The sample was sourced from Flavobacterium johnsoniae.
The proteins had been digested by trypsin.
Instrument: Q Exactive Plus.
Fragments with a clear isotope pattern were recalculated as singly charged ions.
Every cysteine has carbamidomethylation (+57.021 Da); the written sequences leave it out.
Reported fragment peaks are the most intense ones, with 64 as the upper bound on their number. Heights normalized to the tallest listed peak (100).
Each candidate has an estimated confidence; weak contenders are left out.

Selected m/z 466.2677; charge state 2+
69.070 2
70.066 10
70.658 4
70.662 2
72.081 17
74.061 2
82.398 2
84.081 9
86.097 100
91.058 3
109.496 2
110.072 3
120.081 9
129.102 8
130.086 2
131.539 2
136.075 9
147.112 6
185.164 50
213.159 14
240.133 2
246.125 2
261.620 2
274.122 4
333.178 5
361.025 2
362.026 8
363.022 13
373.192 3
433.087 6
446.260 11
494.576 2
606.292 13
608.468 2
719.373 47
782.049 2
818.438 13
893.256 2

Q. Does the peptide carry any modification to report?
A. No, none.

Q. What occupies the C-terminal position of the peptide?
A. K = lysine.

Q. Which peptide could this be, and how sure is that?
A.
1. IVLCLGEK, probability 0.99

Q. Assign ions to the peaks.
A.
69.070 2 n/a
70.066 10 n/a
70.658 4 n/a
70.662 2 n/a
72.081 17 immonium V
74.061 2 n/a
82.398 2 n/a
84.081 9 immonium K-NH3
86.097 100 immonium L/I
91.058 3 n/a
109.496 2 n/a
110.072 3 n/a
120.081 9 n/a
129.102 8 y1-H2O
130.086 2 y1-NH3
131.539 2 n/a
136.075 9 n/a
147.112 6 y1
185.164 50 a2
213.159 14 b2
240.133 2 n/a
246.125 2 internal LC-CO
261.620 2 n/a
274.122 4 internal LC
333.178 5 y3
361.025 2 n/a
362.026 8 n/a
363.022 13 n/a
373.192 3 internal VLC
433.087 6 n/a
446.260 11 y4
494.576 2 n/a
606.292 13 y5
608.468 2 n/a
719.373 47 y6
782.049 2 n/a
818.438 13 y7
893.256 2 n/a

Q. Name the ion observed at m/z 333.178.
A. The signal at m/z 333.178 is annotated y3: the last 3 residues (GEK), charge 1+.